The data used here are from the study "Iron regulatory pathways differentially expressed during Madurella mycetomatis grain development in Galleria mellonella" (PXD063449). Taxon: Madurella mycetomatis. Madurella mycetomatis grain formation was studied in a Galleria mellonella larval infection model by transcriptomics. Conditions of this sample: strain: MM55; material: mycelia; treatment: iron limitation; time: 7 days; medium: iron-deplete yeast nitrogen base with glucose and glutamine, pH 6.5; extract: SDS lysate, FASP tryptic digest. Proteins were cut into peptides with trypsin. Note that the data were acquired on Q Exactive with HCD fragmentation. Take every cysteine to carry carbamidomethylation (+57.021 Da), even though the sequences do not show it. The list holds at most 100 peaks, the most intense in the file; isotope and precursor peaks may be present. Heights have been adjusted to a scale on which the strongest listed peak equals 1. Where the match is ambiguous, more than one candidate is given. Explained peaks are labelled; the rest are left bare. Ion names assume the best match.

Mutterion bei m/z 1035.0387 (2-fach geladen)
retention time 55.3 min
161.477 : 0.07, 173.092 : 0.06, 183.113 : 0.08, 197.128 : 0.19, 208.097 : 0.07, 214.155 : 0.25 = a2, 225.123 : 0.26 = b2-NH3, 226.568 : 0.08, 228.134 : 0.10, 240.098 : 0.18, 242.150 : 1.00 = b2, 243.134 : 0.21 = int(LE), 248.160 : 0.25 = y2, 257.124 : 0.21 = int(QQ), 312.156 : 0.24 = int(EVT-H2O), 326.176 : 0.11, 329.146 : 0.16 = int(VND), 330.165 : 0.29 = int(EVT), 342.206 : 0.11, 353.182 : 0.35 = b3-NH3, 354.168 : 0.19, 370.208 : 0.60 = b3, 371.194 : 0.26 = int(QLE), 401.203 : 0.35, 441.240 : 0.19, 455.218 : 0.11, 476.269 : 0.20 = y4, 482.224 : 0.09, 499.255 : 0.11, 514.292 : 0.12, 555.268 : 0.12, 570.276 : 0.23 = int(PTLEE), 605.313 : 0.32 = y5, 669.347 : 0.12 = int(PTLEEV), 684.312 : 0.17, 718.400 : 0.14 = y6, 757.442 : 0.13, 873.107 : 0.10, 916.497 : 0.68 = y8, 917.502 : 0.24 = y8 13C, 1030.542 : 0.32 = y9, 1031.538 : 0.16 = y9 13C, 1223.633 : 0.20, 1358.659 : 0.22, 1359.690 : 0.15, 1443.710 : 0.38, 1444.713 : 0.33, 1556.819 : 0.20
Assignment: IQQLEVNDVNPTLEEVTK (confidence 0.98)
Chemical formula: C89H149N23O33; Intensity explained: 61%; Bonds covered: 8 of 17; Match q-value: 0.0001; Protein: Transcription elongation factor SPT5 (MMYC01_202567, A0A175W4K2)